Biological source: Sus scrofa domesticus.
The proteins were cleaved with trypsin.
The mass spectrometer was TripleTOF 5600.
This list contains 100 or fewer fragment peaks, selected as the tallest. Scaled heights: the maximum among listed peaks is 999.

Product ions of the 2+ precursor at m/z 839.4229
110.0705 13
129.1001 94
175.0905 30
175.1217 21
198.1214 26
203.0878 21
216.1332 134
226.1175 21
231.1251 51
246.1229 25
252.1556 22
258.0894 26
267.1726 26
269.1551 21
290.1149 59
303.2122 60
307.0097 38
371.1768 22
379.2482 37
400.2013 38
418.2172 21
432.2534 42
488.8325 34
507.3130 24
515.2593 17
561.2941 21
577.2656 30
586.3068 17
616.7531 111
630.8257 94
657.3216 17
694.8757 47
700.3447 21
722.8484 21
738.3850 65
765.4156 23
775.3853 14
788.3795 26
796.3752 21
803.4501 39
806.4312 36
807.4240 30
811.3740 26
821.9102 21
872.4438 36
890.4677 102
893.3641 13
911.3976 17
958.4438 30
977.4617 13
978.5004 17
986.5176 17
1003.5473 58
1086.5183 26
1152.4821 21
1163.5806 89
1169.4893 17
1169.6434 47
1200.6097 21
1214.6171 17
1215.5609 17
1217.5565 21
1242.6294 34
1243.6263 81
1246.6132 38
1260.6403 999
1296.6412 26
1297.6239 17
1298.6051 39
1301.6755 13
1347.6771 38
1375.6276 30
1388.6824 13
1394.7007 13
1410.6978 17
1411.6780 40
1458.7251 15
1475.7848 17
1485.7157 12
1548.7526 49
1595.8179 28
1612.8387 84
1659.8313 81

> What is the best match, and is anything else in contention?
MASKPC[Carbamidomethyl]ISNKEEKR, 99%

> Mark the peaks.
a2	175.0905
y1	175.1217
b2	203.0878
internal SK	216.1332
internal PC[Carbamidomethyl]	258.0894
b3	290.1149
y2	303.2122
internal PC[Carbamidomethyl]I	371.1768
b4-H2O	400.2013
b4	418.2172
y3	432.2534
b5	515.2593
y4	561.2941
y10^2+	630.8257
y11^2+	694.8757
internal PC[Carbamidomethyl]ISNK	700.3447
y12^2+	738.3850
b7	788.3795
y6	803.4501
y7-H2O	872.4438
y7	890.4677
y8-NH3	986.5176
y8	1003.5473
y9	1163.5806
y10-H2O	1242.6294
y10-NH3	1243.6263
b11	1246.6132
y10	1260.6403
b12	1375.6276
y12-NH3	1458.7251
y12	1475.7848
b13-H2O	1485.7157

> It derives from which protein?
A-kinase anchoring protein 4 (AKAP4, A0A286ZWH7), residues 524 to 537.

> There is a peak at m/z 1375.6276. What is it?
m/z 1375.6276 is labelled b12, which refers to the first 12 residues (MASKPCISNKEE), charge 1+.

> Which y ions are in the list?
y1, y2, y3, y4, y6, y7, y8, y9, y10, y11 and y12.

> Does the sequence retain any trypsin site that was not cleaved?
2, on the C-terminal side of K10 and K13.